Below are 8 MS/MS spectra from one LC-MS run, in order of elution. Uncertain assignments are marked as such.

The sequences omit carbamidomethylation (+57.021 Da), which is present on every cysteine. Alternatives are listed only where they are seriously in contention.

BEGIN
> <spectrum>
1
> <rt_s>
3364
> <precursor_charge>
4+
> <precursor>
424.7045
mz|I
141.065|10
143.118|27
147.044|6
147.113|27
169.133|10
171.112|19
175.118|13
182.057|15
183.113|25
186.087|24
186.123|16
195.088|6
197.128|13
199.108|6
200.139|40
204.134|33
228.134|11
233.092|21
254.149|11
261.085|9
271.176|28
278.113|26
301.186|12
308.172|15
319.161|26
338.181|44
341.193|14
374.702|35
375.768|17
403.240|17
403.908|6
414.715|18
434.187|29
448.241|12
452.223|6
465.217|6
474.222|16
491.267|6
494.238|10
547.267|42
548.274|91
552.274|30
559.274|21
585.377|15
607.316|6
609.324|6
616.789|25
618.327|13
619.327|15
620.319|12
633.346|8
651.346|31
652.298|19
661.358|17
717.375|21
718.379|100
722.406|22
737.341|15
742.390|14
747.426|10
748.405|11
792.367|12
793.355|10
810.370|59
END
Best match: YNLADGIHPNEEGHK with an M+2 precursor
Confidence: 98%
Mods: none
Calculated mass: 1692.7856 Da
Matched intensity: 27%
What each peak is:
y1 +K: 147.113
y3 +GH: 341.193
y7: 810.370
y8^2 +H: 474.222
y10^2 +GI: 559.274
y11^2 +D: 616.789
y12^2 +A: 652.298
b2 +YN: 278.113
b10^2: 548.274
y4-H2O: 452.223
y7-H2O: 792.367
y7-NH3: 793.355
y8-H2O^2: 465.217
b2-NH3: 261.085
int GIH: 308.172

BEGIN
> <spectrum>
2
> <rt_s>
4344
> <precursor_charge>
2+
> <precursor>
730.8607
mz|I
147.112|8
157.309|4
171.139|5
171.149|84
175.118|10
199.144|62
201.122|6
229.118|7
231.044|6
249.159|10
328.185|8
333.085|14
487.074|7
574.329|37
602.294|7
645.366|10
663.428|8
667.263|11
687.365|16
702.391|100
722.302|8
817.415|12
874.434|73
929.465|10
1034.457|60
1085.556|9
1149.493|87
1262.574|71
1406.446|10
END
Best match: VVLDCGN[+0.9840]GAGGSVVR
Confidence: 99%
Mods: deamidation on N7
Calculated mass: 1459.7089 Da
Mass error: -1.4 ppm
Matched intensity: 84%
What each peak is:
y1 +R: 175.118
y6: 574.329
y7 +A: 645.366
y8 +G: 702.391
y9 +N[+0.9840]: 817.415
y10 +G: 874.434
y11 +C: 1034.457
y12 +D: 1149.493
y13 +L: 1262.574
b2 +VV: 199.144
a2: 171.149
int LD-CO: 201.122
int LD: 229.118
int VLD: 328.185
int DCG: 333.085

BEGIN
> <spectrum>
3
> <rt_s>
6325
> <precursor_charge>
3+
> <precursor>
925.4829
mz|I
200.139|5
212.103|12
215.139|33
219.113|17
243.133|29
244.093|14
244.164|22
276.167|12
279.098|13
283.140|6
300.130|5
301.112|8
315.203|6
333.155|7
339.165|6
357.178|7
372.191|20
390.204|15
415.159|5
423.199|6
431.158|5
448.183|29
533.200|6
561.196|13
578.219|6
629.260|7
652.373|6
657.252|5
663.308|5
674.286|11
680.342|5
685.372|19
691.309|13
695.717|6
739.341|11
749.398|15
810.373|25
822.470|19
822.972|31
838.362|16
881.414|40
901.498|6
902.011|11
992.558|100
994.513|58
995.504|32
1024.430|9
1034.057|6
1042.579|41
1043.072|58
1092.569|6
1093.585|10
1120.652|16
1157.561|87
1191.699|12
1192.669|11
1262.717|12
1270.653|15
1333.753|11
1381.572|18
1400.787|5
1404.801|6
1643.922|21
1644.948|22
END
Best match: EIFANDPNAGTPAAAAAAKPPIPAAMAPK with an M+1 precursor
Confidence: 90%
Mods: none
Calculated mass: 2772.4269 Da
Matched intensity: 49%
Protein match: Flp pilus assembly protein TadA (TadA, Q6MRH3)
Position in protein: 700-728
What each peak is:
y2 +PK: 244.164
y3 +A: 315.203
y7: 685.372
y10 +PPI: 992.558
y11 +K: 1120.652
y12 +A: 1191.699
y13 +A: 1262.717
y14 +A: 1333.753
y15 +A: 1404.801
y18 +PAA: 1643.922
y18^2: 822.470
y20^2 +GT: 901.498
y23^2 +PNA: 1042.579
b2 +EI: 243.133
b3 +F: 390.204
b23^2: 1093.585
y23-NH3^2: 1034.057
b3-H2O: 372.191
a2: 215.139
int PNA: 283.140
int AND: 301.112
int FAN: 333.155
int FAND: 448.183
y18^2 13C: 822.972
y23^2 13C: 1043.072

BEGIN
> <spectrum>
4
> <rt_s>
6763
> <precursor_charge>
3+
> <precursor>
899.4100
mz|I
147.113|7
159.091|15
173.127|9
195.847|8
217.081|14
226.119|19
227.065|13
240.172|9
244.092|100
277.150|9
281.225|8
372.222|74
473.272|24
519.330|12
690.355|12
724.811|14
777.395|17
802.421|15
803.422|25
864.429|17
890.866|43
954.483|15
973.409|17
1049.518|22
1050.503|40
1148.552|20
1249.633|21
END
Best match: DQMPVRDM[+15.9949]EDNVTVWNFETPQK with an M+1 precursor
Confidence: 70%
Competing matches: DQM[+15.9949]PVRDMEDNVTVWNFETPQK with an M+1 precursor (prob. 20%)
Localization is not certain.
Protein match: Uncharacterized protein (B9G79_15850, A0A1Z3NBW7)
Position in protein: 350-371
What each peak is, assuming the first:
y1 +K: 147.113
y3 +PQ: 372.222
y4 +T: 473.272
y8: 1049.518
y9 +V: 1148.552
y10 +T: 1249.633
b2 +DQ: 244.092
b2-NH3: 227.065
int PQ: 226.119
Imm-W: 159.091

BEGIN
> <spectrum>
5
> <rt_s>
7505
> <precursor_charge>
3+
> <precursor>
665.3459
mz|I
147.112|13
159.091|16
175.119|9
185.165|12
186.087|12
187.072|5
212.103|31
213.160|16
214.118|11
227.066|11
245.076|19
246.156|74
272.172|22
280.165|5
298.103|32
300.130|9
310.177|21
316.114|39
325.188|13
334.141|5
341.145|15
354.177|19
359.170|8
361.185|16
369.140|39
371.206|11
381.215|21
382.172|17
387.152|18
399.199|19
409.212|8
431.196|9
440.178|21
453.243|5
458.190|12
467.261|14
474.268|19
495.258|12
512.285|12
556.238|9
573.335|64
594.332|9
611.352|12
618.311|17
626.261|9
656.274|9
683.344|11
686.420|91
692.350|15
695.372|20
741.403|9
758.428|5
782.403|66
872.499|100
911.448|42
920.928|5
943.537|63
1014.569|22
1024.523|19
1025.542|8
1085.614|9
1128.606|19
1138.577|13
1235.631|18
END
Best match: GGANVLVFPNLESSNIAYK with an M+1 precursor
Confidence: 70%
Competing matches: GGANVLVFPN[+0.9840]LESSNIAYK (prob. 15%)
Either deamidation, or the instrument picked a heavier isotope.
Protein match: NADP-dependent malic enzyme (B9G79_09885, A0A1Z3N8R4)
Position in protein: 700-718
What each peak is, assuming the first:
y1 +K: 147.112
y2 +Y: 310.177
y3 +A: 381.215
y6 +SNI: 695.372
y7 +S: 782.403
y8 +E: 911.448
y9 +L: 1024.523
y10 +N: 1138.577
y11 +P: 1235.631
y11^2: 618.311
b3 +GGA: 186.087
b4 +N: 300.130
b5 +V: 399.199
b6 +L: 512.285
b7 +V: 611.352
b8 +F: 758.428
y12-NH3^2: 683.344
b5-NH3: 382.172
b6-NH3: 495.258
b7-NH3: 594.332
b8-NH3: 741.403
a5: 371.206
int PNL: 325.188
int FPN: 359.170

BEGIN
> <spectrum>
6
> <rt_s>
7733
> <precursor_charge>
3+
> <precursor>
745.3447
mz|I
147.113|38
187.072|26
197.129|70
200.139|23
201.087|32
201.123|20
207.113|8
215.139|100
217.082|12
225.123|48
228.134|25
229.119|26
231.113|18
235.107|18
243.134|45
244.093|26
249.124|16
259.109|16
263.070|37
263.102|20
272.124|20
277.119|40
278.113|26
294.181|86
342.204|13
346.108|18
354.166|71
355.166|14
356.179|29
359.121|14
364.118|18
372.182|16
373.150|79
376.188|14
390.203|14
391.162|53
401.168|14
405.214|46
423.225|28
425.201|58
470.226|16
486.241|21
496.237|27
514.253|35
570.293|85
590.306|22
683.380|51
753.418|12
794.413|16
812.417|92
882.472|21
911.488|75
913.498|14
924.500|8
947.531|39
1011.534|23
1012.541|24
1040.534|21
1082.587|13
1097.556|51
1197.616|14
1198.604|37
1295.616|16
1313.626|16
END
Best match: EIEAAYNEDTGEVELFEFK with an M+1 precursor
Confidence: 98%
Mods: none
Calculated mass: 2232.0110 Da
Matched intensity: 68%
Protein match: Transcription termination/antitermination protein NusA (nusA, Q6MMS7)
Position in protein: 48-66
What each peak is:
y1 +K: 147.113
y2 +F: 294.181
y3 +E: 423.225
y4 +F: 570.293
y5 +L: 683.380
y6 +E: 812.417
y7 +V: 911.488
y8 +E: 1040.534
y9 +G: 1097.556
y10 +T: 1198.604
y11 +D: 1313.626
b2 +EI: 243.134
b3 +E: 372.182
b5 +AA: 514.253
y3-H2O: 405.214
y6-H2O: 794.413
y11-H2O: 1295.616
b2-H2O: 225.123
b3-H2O: 354.166
b4-H2O: 425.201
b5-H2O: 496.237
a2: 215.139
int GE: 187.072
int EA: 201.087
int EV-CO: 201.123
int AY-CO: 207.113
int DT: 217.082
int EV: 229.119
int AY: 235.107
int NE: 244.093
int FE-CO: 249.124
int FE-H2O: 259.109
int EAA: 272.124
int FE: 277.119
int YN: 278.113
int VEL: 342.204
int NED: 359.121
int ELF: 390.203

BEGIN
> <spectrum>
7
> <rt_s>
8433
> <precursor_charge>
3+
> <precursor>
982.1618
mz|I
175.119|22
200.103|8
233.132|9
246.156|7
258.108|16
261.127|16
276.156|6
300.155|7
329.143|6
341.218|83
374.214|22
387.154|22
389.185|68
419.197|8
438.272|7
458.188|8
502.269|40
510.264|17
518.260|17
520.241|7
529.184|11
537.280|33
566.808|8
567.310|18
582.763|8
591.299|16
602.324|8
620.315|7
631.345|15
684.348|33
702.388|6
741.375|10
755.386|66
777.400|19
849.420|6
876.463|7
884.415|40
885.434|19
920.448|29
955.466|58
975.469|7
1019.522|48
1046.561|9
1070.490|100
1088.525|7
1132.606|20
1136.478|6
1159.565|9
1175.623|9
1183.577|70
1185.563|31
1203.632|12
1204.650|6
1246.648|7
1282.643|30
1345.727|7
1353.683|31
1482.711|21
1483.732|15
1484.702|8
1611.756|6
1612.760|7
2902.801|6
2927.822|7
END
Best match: M[+15.9949]LQLPSYAVLAQEEAVLDAEAFYQAR with an M+2 precursor
Confidence: 99%
Mods: oxidation on M1
Calculated mass: 2941.4532 Da
Matched intensity: 70%
Protein match: Aminopeptidase N (pepN, Q6MK88)
Position in protein: 618-643
What each peak is:
y1 +R: 175.119
y2 +A: 246.156
y3 +Q: 374.214
y4 +Y: 537.280
y5 +F: 684.348
y6 +A: 755.386
y7 +E: 884.415
y8 +A: 955.466
y9 +D: 1070.490
y10 +L: 1183.577
y11 +V: 1282.643
y12 +A: 1353.683
y13 +E: 1482.711
y14 +E: 1611.756
b2 +M[+15.9949]L: 261.127
b3 +Q: 389.185
b4 +L: 502.269
b7 +PSY: 849.420
b8 +A: 920.448
b9 +V: 1019.522
b10 +L: 1132.606
b11 +A: 1203.632
b4-CH4SO: 438.272
a2: 233.132
int AQ: 200.103
int QE: 258.108
int EAV: 300.155
int AQE: 329.143
int QEE: 387.154
int AQEE: 458.188
int PSYAV: 518.260
int PSYAVL: 631.345
y14 13C: 1612.760

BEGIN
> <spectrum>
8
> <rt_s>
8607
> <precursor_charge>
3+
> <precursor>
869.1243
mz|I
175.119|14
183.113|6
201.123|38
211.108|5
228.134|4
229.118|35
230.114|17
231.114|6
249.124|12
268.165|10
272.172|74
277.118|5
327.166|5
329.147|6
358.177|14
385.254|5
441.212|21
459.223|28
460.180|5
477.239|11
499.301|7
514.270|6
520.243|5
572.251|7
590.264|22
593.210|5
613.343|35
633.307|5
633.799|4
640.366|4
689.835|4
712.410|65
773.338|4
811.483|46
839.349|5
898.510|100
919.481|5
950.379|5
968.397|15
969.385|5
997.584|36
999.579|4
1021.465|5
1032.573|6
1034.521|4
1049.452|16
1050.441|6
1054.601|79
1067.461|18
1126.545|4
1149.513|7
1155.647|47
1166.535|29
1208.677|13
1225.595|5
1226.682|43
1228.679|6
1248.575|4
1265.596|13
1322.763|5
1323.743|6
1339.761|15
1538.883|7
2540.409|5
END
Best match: EVFTMMNDVVVLATGVSVVNNIPR with an M+1 precursor
Confidence: 99%
Mods: none
Calculated mass: 2603.3451 Da
Matched intensity: 85%
What each peak is:
y1 +R: 175.119
y2 +P: 272.172
y3 +I: 385.254
y4 +N: 499.301
y5 +N: 613.343
y6 +V: 712.410
y7 +V: 811.483
y8 +S: 898.510
y9 +V: 997.584
y10 +G: 1054.601
y11 +T: 1155.647
y12 +A: 1226.682
y13 +L: 1339.761
b2 +EV: 229.118
b4 +FT: 477.239
b8: 968.397
b9 +V: 1067.461
b10 +V: 1166.535
b11 +V: 1265.596
y12-H2O: 1208.677
y13-NH3: 1322.763
b2-H2O: 211.108
b3-H2O: 358.177
b4-H2O: 459.223
b5-H2O: 590.264
b8-H2O: 950.379
b9-H2O: 1049.452
b9-NH3: 1050.441
b10-NH3: 1149.513
b11-NH3: 1248.575
a2: 201.123
int NI: 228.134
int ATG: 230.114
int FT-H2O: 231.114
int FT: 249.124
int NDV: 329.147

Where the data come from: The sample: organism: Bdellovibrio bacteriovorus; material: cells; extract: whole cell extract; method: Q Exactive, HCD, 120 min gradient. Enzyme used for proteolysis: trypsin. Frag. method: HCD.